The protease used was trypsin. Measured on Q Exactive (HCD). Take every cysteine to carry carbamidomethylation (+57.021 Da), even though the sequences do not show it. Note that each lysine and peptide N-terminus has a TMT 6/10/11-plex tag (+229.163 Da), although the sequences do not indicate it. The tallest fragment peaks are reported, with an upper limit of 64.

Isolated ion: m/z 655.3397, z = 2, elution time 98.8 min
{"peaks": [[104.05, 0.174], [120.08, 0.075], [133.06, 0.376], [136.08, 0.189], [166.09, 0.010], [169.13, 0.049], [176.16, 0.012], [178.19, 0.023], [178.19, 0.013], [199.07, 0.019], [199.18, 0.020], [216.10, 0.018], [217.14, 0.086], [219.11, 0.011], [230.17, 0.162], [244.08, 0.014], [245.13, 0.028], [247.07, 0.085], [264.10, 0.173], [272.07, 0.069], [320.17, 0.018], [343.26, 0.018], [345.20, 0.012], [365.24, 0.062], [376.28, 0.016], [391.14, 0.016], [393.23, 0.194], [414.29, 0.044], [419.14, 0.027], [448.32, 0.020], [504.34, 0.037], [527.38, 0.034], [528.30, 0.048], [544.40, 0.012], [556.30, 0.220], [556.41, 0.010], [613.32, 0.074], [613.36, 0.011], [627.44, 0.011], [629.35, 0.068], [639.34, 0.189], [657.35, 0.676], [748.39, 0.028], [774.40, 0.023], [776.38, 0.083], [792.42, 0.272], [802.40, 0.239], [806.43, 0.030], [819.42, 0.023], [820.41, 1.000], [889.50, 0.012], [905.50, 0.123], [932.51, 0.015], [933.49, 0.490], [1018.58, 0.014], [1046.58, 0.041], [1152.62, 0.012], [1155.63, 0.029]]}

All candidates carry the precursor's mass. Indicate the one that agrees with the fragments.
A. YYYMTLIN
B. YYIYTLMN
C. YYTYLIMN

Choice C (YYTYLIMN). Matched b and y ions: 3 for A, 6 for B and 8 for C.

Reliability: 0.99
Fragment ions:
133.06 → y_1 +N
264.10 → y_2 +M
393.23 → b_1 +Y
556.30 → b_2 +Y
657.35 → b_3 +T
820.41 → b_4 +Y
933.49 → b_5 +L
1046.58 → b_6 +I
247.07 → y_2-NH3
639.34 → b_3-H2O
802.40 → b_4-H2O
365.24 → a_1
528.30 → a_2
629.35 → a_3
792.42 → a_4
905.50 → a_5
1018.58 → a_6
217.14 → int. IM-CO
245.13 → int. IM
104.05 → imm. M
136.08 → imm. Y
230.17 → cleaved tag